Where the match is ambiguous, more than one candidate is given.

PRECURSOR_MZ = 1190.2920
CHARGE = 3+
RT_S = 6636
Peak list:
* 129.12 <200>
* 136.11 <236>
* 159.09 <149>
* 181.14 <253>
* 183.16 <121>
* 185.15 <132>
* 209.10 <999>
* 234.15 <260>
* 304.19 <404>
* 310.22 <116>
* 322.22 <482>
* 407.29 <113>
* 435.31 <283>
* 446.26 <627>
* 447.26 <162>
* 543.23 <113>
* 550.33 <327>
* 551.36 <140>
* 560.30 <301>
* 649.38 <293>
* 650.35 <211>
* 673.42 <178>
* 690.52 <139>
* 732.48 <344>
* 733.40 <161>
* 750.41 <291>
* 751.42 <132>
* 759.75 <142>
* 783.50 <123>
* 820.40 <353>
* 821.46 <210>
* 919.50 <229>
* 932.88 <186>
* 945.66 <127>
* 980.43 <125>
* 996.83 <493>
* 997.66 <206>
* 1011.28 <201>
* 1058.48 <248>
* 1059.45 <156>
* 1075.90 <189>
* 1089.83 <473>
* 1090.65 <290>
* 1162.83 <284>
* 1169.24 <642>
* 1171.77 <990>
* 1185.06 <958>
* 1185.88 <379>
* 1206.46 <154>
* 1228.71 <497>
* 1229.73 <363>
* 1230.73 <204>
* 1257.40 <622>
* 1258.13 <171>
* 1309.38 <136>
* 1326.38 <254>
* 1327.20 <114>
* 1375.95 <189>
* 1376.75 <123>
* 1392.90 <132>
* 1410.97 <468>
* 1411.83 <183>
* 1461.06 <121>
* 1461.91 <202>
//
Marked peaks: 234.15 = y2, 446.26 = y4, 560.30 = y5, 673.42 = y6, 820.40 = y7, 919.50 = y8, 1228.71 = y11, 1461.06 = y25^2+, 209.10 = b2, 322.22 = b3, 435.31 = b4, 550.33 = b5, 649.38 = b6, 750.41 = b7, 932.88 = b17^2+, 996.83 = b18^2+, 1089.83 = b19^2+, 129.12 = y1-H2O, 543.23 = y5-NH3, 304.19 = b3-H2O, 732.48 = b7-H2O, 181.14 = a2, 407.29 = a4, 136.11 = imm. Y, 159.09 = imm. W, 447.26 = y4 13C, 551.36 = b5 13C, 733.40 = b7-H2O 13C, 751.42 = b7 13C, 821.46 = y7 13C, 1229.73 = y11 13C
Best match: HALLDVTPNAVDRLNYAQWYPIVVFLNPDSK, secure, 99%
PTMs: none | Formula: C166H250N42O46 | Theoretical neutral mass: 3567.8514 Da | Precursor mass error: +0.8 ppm | Explained intensity: 52% | Species: Mus musculus | Order not shown by the fragments: H1-A2, P8-A17, P21-V23, P28-D29, S30-K31

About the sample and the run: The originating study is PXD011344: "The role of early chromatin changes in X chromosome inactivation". The sample was obtained from Mus musculus. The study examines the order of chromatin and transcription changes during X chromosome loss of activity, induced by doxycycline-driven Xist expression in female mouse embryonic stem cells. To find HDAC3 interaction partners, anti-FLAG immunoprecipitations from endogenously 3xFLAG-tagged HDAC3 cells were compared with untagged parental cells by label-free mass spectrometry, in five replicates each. Sample details: strain: TX1072 female embryonic stem cell line or derived clone; material: embryonic stem cell nuclear extract; extract: anti-FLAG immunoprecipitation, on-bead digest. Protease for the digest: trypsin. Which instrument and fragmentation? Orbitrap Fusion and HCD. Fragment masses are of low resolution, good to about 0.5 m/z.